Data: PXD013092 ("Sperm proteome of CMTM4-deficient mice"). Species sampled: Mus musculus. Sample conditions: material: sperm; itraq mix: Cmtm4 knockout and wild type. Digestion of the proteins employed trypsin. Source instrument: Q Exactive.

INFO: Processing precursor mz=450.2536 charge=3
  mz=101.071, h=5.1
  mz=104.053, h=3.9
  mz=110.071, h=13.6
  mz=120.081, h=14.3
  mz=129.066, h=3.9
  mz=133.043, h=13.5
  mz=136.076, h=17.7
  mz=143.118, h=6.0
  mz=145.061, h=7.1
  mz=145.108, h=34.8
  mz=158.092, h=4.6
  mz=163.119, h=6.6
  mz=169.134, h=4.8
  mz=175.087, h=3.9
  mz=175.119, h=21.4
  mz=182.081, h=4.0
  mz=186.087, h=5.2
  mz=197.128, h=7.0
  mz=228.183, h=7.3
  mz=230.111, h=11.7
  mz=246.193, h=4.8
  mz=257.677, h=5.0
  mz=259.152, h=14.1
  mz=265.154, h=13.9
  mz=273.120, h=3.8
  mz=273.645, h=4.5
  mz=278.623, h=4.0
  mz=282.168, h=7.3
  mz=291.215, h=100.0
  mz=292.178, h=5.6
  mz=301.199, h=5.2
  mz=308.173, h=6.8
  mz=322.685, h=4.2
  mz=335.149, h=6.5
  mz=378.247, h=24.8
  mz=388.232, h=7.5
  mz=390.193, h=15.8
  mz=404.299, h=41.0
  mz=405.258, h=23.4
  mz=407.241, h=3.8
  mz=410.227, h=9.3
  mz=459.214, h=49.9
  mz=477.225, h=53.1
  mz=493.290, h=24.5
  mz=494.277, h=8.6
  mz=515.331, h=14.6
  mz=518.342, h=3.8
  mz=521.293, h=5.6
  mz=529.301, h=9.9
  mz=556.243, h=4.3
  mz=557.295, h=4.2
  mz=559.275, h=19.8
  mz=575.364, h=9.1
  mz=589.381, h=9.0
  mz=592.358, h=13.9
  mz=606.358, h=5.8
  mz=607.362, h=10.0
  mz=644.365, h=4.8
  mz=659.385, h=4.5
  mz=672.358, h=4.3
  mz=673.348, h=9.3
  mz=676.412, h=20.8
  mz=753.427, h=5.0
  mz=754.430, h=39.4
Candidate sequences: {"(itraq4)-NMSPVSGQLK(itraq4)": "99%"}
PTMs: an iTRAQ 4-plex tag on the N-terminus and an iTRAQ 4-plex tag on K10
Observed mass: 1347.739 Da
What each peak is:
101.071	immonium Q
104.053	immonium M
145.108	cleaved tag
259.152	b1
273.120	internal-SGQ
291.215	y1
390.193	b2
404.299	y2
459.214	b3-H2O
477.225	b3
515.331	y3-NH3
589.381	y4
659.385	y5-NH3
673.348	b5
676.412	y5